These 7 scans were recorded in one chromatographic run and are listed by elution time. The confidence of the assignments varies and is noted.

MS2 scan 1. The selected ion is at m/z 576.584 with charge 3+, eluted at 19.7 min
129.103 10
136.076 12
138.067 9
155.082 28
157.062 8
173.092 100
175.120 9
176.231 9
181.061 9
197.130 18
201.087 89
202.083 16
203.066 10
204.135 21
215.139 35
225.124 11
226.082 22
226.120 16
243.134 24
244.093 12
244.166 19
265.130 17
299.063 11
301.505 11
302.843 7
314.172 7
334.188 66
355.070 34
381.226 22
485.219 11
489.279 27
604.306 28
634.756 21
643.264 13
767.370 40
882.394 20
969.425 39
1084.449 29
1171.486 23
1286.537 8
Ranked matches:
- AEIENSDSDYDREK(cam)	weak
- AEIENSDSDYDRE(cam)K	very weak
Positional isomers that this scan does not fully resolve.
Precursor neutral mass: 1726.730 Da
Annotated peaks, assuming the first:
| m/z | ion |
|---|---|
| 136.076 | imm Y |
| 173.092 | a2 |
| 201.087 | b2 |
| 202.083 | internal NS |
| 203.066 | internal SD |
| 204.135 | y1 |
| 215.139 | internal EI-CO |
| 225.124 | internal EI-H2O |
| 226.082 | internal EN-H2O |
| 243.134 | internal EI |
| 244.093 | internal EN |
| 314.172 | b3 |
| 485.219 | y7^2 |
| 489.279 | y3 |
| 604.306 | y4 |
| 634.756 | y10-NH3^2 |
| 643.264 | y10^2 |
| 767.370 | y5 |
| 882.394 | y6 |
| 969.425 | y7 |
| 1084.449 | y8 |
| 1171.486 | y9 |

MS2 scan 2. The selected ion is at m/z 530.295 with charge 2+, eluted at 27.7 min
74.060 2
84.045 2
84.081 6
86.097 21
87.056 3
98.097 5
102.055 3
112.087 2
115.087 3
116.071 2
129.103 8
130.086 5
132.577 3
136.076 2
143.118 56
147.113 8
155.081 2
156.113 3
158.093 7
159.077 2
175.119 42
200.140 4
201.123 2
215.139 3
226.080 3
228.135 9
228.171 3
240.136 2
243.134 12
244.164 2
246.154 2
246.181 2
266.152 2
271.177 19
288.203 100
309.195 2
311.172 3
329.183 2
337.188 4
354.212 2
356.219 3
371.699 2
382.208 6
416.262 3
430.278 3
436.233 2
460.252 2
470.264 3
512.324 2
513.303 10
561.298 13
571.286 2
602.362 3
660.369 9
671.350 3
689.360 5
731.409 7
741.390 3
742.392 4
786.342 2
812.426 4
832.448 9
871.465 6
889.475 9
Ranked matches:
- (cam)-LGTAVTAVDR	strong
Molecular formula: C44H78N14O16
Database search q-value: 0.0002
Precursor neutral mass: 1058.575 Da
Annotated peaks:
| m/z | ion |
|---|---|
| 74.060 | imm T |
| 86.097 | imm L/I |
| 112.087 | imm R-NH3 |
| 143.118 | a1 |
| 158.093 | y1-NH3 |
| 159.077 | internal GT |
| 175.119 | y1 |
| 200.140 | a2 |
| 201.123 | internal VT |
| 228.135 | b2 |
| 311.172 | b3-H2O |
| 329.183 | b3 |
| 382.208 | b4-H2O |
| 436.233 | y9-H2O^2 |
| 460.252 | y4 |
| 561.298 | y5 |
| 660.369 | y6 |
| 731.409 | y7 |
| 832.448 | y8 |
| 871.465 | y9-H2O |
| 889.475 | y9 |

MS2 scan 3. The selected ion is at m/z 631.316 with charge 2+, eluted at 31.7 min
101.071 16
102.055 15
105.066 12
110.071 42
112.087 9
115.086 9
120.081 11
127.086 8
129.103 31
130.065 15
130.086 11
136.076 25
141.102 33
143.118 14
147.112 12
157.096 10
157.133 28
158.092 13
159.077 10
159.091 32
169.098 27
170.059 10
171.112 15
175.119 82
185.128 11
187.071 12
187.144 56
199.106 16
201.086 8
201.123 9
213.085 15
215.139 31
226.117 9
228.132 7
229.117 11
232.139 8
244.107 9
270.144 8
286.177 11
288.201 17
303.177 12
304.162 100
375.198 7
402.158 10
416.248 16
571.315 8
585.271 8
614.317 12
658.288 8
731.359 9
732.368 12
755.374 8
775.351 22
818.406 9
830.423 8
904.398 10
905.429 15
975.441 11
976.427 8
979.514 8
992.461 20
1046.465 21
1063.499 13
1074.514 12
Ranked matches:
- TLAAEGLDDAER picked at isotope +1	strong
Molecular formula: C51H85N15O22
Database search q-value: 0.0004
Precursor neutral mass: 1260.617 Da (M+1 peak)
Annotated peaks:
| m/z | ion |
|---|---|
| 102.055 | imm E |
| 112.087 | imm R-NH3 |
| 158.092 | y1-NH3 |
| 175.119 | y1 |
| 187.144 | a2 |
| 215.139 | b2 |
| 286.177 | b3 |
| 304.162 | y2 |
| 375.198 | y3 |
| 775.351 | y7 |
| 904.398 | y8 |
| 975.441 | y9 |
| 1046.465 | y10 |

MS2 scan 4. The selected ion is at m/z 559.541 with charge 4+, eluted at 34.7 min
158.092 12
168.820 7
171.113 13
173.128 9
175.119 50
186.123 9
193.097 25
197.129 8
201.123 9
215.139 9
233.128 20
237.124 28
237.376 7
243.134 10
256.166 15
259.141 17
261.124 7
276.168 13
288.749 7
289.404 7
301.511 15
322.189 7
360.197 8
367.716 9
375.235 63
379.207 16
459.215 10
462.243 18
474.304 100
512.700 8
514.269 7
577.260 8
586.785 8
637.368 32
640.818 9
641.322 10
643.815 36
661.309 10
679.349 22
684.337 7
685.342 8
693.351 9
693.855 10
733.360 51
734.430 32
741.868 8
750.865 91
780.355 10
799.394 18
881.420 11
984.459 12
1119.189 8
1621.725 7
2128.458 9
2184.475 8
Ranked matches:
- GYIEDRRPNANVDPYVVTR picked at isotope +1	very strong
Molecular formula: C97H152N30O31
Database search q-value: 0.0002
Precursor neutral mass: 2234.135 Da (M+1 peak)
Annotated peaks:
| m/z | ion |
|---|---|
| 158.092 | y1-NH3 |
| 173.128 | internal VT-CO |
| 175.119 | y1 |
| 193.097 | a2 |
| 201.123 | internal VT |
| 215.139 | internal IE-CO |
| 233.128 | internal PY-CO |
| 243.134 | internal IE |
| 259.141 | y2-NH3 |
| 261.124 | internal PY |
| 276.168 | y2 |
| 367.716 | y6^2 |
| 375.235 | y3 |
| 474.304 | y4 |
| 637.368 | y5 |
| 643.815 | b11^2 |
| 684.337 | b12-H2O^2 |
| 693.351 | b12^2 |
| 693.855 | b12^2 M+1 |
| 734.430 | y6 |
| 741.868 | b13-H2O^2 |
| 750.865 | b13^2 |
| 799.394 | b14^2 |

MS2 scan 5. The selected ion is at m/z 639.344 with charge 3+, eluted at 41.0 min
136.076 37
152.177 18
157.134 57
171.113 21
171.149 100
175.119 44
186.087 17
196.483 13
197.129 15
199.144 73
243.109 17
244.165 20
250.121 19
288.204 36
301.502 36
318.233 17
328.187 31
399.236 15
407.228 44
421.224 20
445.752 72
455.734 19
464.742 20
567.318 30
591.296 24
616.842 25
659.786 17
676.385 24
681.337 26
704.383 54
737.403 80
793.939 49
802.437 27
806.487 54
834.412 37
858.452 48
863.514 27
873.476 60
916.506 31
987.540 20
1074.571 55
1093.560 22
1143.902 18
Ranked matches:
- HREPALHSASELVAELR picked at isotope +1	strong
Molecular formula: C82H135N27O26
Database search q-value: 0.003
Precursor neutral mass: 1915.010 Da (M+1 peak)
Annotated peaks:
| m/z | ion |
|---|---|
| 175.119 | y1 |
| 288.204 | y2 |
| 399.236 | y3-H2O |
| 421.224 | b7^2 |
| 455.734 | b8-H2O^2 |
| 464.742 | b8^2 |
| 591.296 | b5 |
| 676.385 | a6 |
| 704.383 | b6 |
| 802.437 | y15-H2O^2 |
| 916.506 | y8 |
| 987.540 | y9 |
| 1074.571 | y10 |

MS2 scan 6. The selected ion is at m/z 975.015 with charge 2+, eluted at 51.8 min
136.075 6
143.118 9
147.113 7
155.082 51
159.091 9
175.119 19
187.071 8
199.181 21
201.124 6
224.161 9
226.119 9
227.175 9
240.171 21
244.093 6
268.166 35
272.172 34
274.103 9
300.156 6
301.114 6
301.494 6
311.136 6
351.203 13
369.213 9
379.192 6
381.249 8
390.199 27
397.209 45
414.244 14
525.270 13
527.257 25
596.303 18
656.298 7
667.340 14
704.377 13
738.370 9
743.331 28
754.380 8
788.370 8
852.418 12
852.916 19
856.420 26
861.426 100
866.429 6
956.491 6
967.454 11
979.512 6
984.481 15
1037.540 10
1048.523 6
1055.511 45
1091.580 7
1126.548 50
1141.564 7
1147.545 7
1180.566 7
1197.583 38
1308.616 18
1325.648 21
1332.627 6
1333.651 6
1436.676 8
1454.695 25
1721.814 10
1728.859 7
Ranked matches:
- LLPGIEQAAAQLSEHGGEK picked at isotope +1	very strong
Molecular formula: C84H138N24O29
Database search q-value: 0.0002
Precursor neutral mass: 1948.015 Da (M+1 peak)
Annotated peaks:
| m/z | ion |
|---|---|
| 147.113 | y1 |
| 155.082 | internal PG |
| 187.071 | internal GE |
| 199.181 | a2 |
| 201.124 | internal LS |
| 227.175 | b2 |
| 244.093 | internal GGE |
| 268.166 | internal LPG |
| 300.156 | internal GIE |
| 381.249 | b4 |
| 390.199 | y4 |
| 397.209 | internal PGIE |
| 525.270 | internal PGIEQ |
| 527.257 | y5 |
| 596.303 | internal PGIEQA |
| 656.298 | y6 |
| 743.331 | y7 |
| 852.418 | y17-H2O^2 |
| 852.916 | y17-NH3^2 |
| 856.420 | y8 |
| 861.426 | y17^2 |
| 967.454 | y9-NH3 |
| 984.481 | y9 |
| 1055.511 | y10 |
| 1126.548 | y11 |
| 1180.566 | y12-NH3 |
| 1197.583 | y12 |
| 1308.616 | y13-NH3 |
| 1325.648 | y13 |
| 1436.676 | y14-H2O |
| 1454.695 | y14 |

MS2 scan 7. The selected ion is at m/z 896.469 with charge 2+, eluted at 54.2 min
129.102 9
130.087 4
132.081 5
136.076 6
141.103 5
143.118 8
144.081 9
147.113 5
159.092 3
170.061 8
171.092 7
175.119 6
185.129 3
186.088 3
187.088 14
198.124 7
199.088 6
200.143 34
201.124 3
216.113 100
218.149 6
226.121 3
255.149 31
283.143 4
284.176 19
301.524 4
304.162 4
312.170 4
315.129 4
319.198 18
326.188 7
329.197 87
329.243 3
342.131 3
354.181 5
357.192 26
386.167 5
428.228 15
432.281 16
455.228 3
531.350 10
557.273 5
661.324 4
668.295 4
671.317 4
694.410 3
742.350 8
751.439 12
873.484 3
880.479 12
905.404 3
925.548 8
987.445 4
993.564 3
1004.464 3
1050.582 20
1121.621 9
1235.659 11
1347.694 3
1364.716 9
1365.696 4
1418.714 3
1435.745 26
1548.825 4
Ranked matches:
- (cam)-WIAENAGLEGYVITAK	moderate
Precursor neutral mass: 1790.923 Da
Annotated peaks:
| m/z | ion |
|---|---|
| 129.102 | y1-H2O |
| 130.087 | y1-NH3 |
| 136.076 | imm Y |
| 147.113 | y1 |
| 159.092 | imm W |
| 185.129 | internal IA |
| 186.088 | internal NA |
| 201.124 | y2-NH3 |
| 216.113 | a1 |
| 218.149 | y2 |
| 315.129 | internal AEN |
| 319.198 | y3 |
| 329.197 | a2 |
| 357.192 | b2 |
| 386.167 | internal AENA |
| 428.228 | b3 |
| 432.281 | y4 |
| 531.350 | y5 |
| 557.273 | b4 |
| 671.317 | b5 |
| 694.410 | y6 |
| 742.350 | b6 |
| 751.439 | y7 |
| 880.479 | y8 |
| 993.564 | y9 |
| 1050.582 | y10 |
| 1121.621 | y11 |
| 1235.659 | y12 |
| 1347.694 | y13-NH3 |
| 1364.716 | y13 |
| 1418.714 | y14-NH3 |
| 1435.745 | y14 |
| 1548.825 | y15 |

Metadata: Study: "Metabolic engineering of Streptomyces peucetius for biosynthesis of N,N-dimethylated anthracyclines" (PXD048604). Sample: Streptomyces peucetius subsp. caesius. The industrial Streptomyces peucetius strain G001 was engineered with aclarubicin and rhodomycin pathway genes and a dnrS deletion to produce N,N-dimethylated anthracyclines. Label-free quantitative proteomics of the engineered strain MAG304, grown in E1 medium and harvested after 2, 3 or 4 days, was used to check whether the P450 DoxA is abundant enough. Protease: trypsin. Fragmentation: HCD; instrument: Q Exactive HF.